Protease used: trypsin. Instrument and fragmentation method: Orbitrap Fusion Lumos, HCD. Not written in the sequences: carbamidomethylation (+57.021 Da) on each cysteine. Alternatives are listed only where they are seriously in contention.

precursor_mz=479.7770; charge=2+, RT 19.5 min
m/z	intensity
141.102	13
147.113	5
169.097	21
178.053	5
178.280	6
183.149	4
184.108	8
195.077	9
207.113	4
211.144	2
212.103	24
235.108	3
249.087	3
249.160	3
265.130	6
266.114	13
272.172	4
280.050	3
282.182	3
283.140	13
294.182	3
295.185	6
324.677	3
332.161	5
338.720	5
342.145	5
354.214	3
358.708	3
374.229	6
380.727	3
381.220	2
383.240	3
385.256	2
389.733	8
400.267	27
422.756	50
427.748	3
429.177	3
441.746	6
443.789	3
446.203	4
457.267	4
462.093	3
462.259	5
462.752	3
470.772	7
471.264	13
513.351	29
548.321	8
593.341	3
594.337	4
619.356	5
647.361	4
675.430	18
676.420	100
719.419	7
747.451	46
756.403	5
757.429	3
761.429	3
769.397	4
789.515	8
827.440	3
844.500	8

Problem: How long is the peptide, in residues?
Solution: The peptide has 8 residues.

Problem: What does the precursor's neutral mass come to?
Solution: The neutral mass is 957.539 Da, from (m/z − 1.00728) × 2.

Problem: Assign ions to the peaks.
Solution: 147.113 is y1, 400.267 is y3, 513.351 is y4, 676.420 is y5, 747.451 is y6, 374.229 is y6²⁺, 844.500 is y7, 422.756 is y7²⁺, 212.103 is b2, 283.140 is b3, 446.203 is b4, 383.240 is y3-NH3, 195.077 is b2-NH3, 265.130 is b3-H2O, 266.114 is b3-NH3, 429.177 is b4-NH3, 184.108 is a2, 470.772 is p-H2O²⁺, 471.264 is p-NH3²⁺, 141.102 is internal PA-CO, 169.097 is internal PA, 183.149 is internal IP-CO, 207.113 is internal AY-CO, 211.144 is internal IP, 235.108 is internal AY, 332.161 is internal PAY

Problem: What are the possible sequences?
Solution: NPAYIPRK (prob. 99%)

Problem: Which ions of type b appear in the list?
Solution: b2, b3 and b4.

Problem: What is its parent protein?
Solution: Protein CASC3 (CASC3, O15234, Homo sapiens), residues 178 to 185 (not unique: other genes encoding it, 1).

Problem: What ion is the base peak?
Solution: Ion: y5. m/z: 676.420. Corresponds to the last 5 residues (YIPRK), charge 1+.